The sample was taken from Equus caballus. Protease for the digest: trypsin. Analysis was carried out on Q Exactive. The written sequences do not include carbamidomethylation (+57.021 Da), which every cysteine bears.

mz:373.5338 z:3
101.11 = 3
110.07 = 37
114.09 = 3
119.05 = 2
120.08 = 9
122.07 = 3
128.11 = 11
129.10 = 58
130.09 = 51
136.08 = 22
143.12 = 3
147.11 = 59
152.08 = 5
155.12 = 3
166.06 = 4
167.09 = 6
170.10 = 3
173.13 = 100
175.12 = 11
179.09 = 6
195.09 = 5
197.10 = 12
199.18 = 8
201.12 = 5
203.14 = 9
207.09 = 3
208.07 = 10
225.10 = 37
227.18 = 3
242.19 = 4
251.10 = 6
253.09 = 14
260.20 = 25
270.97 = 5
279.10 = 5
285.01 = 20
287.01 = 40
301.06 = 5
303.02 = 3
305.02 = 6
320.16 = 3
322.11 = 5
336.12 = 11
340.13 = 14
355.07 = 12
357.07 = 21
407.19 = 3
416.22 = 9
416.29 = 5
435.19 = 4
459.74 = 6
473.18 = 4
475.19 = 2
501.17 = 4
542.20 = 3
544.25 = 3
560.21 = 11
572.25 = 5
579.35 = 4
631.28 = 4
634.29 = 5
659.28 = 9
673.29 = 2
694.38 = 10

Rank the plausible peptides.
{"SLSHDYGVLK": 0.99}

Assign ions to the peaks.
imm K at 101.11, imm H at 110.07, y1-H2O at 129.10, y1-NH3 at 130.09, imm Y at 136.08, y1 at 147.11, a2 at 173.13, int SH-CO at 197.10, b2 at 201.12, int SH-H2O at 207.09, int SH at 225.10, y2-H2O at 242.19, int DY-CO at 251.10, int HD at 253.09, y2 at 260.20, int DY at 279.10, int YGV at 320.16, int SHD-H2O at 322.11, int DYG at 336.12, int SHD at 340.13, y7^2 at 416.22, y4 at 416.29, int DYGV at 435.19, y8^2 at 459.74, int HDYG at 473.18, y5 at 579.35, y6 at 694.38

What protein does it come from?
Peroxiredoxin-2 (PRDX2, F7BFT1), residues 110 to 119.